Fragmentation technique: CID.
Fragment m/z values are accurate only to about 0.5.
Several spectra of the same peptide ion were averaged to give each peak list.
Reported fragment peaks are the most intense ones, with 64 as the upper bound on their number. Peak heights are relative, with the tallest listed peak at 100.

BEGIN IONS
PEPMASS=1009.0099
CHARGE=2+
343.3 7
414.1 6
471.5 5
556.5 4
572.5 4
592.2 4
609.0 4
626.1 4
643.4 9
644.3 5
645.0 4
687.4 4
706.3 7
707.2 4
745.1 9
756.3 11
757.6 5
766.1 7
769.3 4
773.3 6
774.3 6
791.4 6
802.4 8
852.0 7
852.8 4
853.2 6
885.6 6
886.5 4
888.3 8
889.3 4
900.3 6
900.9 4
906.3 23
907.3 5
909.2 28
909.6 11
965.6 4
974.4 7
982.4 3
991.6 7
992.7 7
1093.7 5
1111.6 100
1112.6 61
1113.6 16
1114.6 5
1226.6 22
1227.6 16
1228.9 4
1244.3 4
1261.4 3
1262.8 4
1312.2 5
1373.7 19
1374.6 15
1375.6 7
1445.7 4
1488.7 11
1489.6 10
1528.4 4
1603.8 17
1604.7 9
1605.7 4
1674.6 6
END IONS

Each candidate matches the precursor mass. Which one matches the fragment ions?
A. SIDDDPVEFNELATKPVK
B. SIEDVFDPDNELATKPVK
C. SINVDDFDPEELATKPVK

C, sequence SINVDDFDPEELATKPVK.

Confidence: very strong, 99%
What each peak is:
* 343.3 = y3+
* 643.4 = y6+
* 756.3 = y7+
* 885.6 = y8+
* 1111.6 = y10+
* 556.5 = y10++
* 1226.6 = y11+
* 1373.7 = y12+
* 687.4 = y12++
* 1488.7 = y13+
* 745.1 = y13++
* 1603.8 = y14+
* 802.4 = y14++
* 852.0 = y15++
* 909.2 = y16++
* 965.6 = y17++
* 414.1 = b4+
* 644.3 = b6+
* 791.4 = b7+
* 906.3 = b8+
* 1261.4 = b11+
* 1374.6 = b12+
* 1445.7 = b13+
* 1093.7 = y10-H2O+
* 773.3 = b7-H2O+
* 888.3 = b8-H2O+
* 886.5 = y8+ M+1
* 907.3 = b8+ M+1
* 1112.6 = y10+ M+1
* 1227.6 = y11+ M+1
* 1375.6 = b12+ M+1
* 1489.6 = y13+ M+1
* 1604.7 = y14+ M+1